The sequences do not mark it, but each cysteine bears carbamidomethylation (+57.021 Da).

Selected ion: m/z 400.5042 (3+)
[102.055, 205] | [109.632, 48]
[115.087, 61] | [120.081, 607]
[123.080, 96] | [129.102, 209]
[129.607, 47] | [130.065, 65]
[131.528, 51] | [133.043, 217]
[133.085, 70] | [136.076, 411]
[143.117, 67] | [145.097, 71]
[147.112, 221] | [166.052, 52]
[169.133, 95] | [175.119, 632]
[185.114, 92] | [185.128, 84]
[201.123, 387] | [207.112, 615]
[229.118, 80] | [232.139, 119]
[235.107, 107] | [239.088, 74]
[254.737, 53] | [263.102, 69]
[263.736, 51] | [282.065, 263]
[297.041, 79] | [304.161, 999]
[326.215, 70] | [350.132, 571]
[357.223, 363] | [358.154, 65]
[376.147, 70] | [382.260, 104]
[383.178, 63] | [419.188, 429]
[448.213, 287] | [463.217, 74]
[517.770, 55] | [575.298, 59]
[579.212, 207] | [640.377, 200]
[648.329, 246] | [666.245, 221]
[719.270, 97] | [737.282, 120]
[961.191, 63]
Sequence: SFDLASCDER
Match probability: 99%
Elemental formula: C48H74N14O20S | Theoretical neutral mass: 1198.4925 Da | Mass error: -1.4 ppm | Species: Homo sapiens | Stretches of unproven order: S1-F2
Labelled peaks: imm E 102.055, imm F 120.081, imm C(cam) 133.043, y1 175.119, int. LA 185.128, int. DL-CO 201.123, a2 207.112, int. DL 229.118, b2 235.107, int. FD 263.102, y2 304.161, b3 350.132, y3 419.188, b4 463.217, y4 579.212, y5 666.245, y6-H2O 719.270, y6 737.282
Probable co-eluting peptide: SRLPVSLSEGR (3+), giving y2 232.139, b3 357.223, y4 448.213, b6 640.377, y6 648.329

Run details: Biological source: Homo sapiens. The sample: material: colorectal tissue, microdissected cells (FFPE); clinical group: normal mucosa. Enzymatic digestion was performed using trypsin. Fragmentation type: HCD.